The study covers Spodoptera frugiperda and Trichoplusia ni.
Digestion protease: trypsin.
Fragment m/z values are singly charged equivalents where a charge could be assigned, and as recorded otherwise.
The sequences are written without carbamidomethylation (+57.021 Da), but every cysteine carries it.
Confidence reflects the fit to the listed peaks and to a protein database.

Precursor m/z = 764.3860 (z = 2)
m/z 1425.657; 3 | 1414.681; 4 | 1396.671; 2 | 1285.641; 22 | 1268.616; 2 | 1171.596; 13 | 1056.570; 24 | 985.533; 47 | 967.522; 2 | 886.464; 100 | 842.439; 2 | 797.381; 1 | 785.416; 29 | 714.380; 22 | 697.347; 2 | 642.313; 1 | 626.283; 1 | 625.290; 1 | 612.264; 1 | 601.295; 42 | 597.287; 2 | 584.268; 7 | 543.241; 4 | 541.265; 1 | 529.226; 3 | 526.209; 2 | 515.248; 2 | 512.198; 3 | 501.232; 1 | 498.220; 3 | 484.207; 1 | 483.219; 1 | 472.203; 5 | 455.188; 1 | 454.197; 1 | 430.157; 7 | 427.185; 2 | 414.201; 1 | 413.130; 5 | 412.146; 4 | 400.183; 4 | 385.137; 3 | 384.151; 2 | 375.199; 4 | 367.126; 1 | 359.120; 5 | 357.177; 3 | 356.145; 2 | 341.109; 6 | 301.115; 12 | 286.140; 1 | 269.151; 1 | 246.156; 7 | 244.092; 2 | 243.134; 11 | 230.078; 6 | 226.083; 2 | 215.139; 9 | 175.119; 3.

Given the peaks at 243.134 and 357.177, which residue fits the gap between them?
The spacing of 114.043 matches asparagine (N), whose residue mass is 114.043.

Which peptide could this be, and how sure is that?
IENDAVTALPEEAR
How sure: 0.99
Other possibilities: none close

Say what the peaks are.
175.119 y1
215.139 a2
226.083 internal EN-H2O
230.078 internal ND
243.134 b2
244.092 internal EN
246.156 y2
286.140 internal DAV
301.115 internal NDA
341.109 internal END-H2O
356.145 internal PEE
357.177 b3
359.120 internal END
375.199 y3
400.183 internal NDAV
427.185 internal PEEA
430.157 internal ENDA
454.197 b4-H2O
472.203 b4
515.248 a5
543.241 b5
584.268 y5-NH3
601.295 y5
642.313 b6
697.347 y6-NH3
714.380 y6
785.416 y7
886.464 y8
967.522 y9-H2O
985.533 y9
1056.570 y10
1171.596 y11
1268.616 y12-NH3
1285.641 y12
1396.671 y13-H2O
1414.681 y13

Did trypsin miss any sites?
None were missed.

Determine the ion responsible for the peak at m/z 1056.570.
Identity of m/z 1056.570: y10 - the last 10 residues (AVTALPEEAR), charge 1+.